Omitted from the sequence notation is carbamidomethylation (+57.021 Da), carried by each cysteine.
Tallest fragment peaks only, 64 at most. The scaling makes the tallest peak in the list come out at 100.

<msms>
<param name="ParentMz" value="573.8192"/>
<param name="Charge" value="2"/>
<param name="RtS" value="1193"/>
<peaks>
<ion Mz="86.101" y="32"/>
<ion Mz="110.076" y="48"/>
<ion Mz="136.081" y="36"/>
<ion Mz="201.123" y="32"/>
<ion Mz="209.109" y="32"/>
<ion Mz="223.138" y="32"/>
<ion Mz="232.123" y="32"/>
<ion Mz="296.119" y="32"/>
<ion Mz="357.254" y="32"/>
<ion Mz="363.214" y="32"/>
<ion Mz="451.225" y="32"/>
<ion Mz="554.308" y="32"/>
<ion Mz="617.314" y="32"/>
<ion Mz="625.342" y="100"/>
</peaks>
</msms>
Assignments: 201.123 b(2) | 554.308 y(4) | 625.342 y(5)
Best hit: ISAHLAHEIR (confidence 90%)
PTMs: none
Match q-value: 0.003
Organism: Helicobacter pylori
Order not fixed by the main ion series: I1-S2, A3-L5, H7-R10

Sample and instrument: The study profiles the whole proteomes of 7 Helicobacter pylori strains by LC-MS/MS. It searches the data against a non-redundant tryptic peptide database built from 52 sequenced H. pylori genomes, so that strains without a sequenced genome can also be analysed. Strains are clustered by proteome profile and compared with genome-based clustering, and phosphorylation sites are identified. Recorded for this sample: organism: Helicobacter pylori. The proteins had been digested by trypsin.